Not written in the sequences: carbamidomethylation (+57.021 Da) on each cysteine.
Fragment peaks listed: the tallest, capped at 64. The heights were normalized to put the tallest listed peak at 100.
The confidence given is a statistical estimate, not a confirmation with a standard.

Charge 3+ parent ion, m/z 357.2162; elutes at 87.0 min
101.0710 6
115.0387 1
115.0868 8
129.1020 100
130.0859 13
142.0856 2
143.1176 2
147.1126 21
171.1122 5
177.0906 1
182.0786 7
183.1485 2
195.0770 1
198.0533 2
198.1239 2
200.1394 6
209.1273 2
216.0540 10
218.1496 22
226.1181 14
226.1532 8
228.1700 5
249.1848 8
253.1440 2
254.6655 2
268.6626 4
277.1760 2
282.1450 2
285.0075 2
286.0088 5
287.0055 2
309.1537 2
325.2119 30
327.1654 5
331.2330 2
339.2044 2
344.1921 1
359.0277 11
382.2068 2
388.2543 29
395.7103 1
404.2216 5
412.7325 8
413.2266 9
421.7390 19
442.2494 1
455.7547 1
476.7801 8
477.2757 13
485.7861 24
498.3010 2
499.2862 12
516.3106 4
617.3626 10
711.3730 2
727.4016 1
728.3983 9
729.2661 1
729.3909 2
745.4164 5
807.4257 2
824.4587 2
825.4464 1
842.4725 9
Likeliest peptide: VKPQTQGLAK [99%]
Modifications: none; Formula: C47H84N14O14; Calculated monoisotopic mass: 1068.6291 Da; Mass error: -2.2 ppm; Backbone bonds with an ion: 9 of 9; Order not shown by the fragments: none
Fragment annotation: 147.1126 (y1 +K); 218.1496 (y2 +A); 331.2330 (y3 +L); 388.2543 (y4 +G); 516.3106 (y5 +Q); 617.3626 (y6 +T); 745.4164 (y7 +Q); 842.4725 (y8 +P); 421.7390 (y8^2+); 485.7861 (y9^2+ +K); 228.1700 (b2 +VK); 129.1020 (y1-H2O); 130.0859 (y1-NH3); 200.1394 (y2-H2O); 499.2862 (y5-NH3); 727.4016 (y7-H2O); 728.3983 (y7-NH3); 824.4587 (y8-H2O); 825.4464 (y8-NH3); 412.7325 (y8-H2O^2+); 413.2266 (y8-NH3^2+); 476.7801 (y9-H2O^2+); 477.2757 (y9-NH3^2+); 268.6626 (b5-H2O^2+); 143.1176 (int GL-CO); 171.1122 (int GL); 198.1239 (int PQ-CO); 226.1181 (int PQ); 226.1532 (int KP); 309.1537 (int PQT-H2O); 327.1654 (int PQT); 101.0710 (immonium Q)

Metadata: The sample comes from Homo sapiens. Recorded for this sample: extract: multidrug inhibitor bead kinase enrichment; method: 2 m monolithic silica-C18 column, Q Exactive. The fragmentation method was HCD.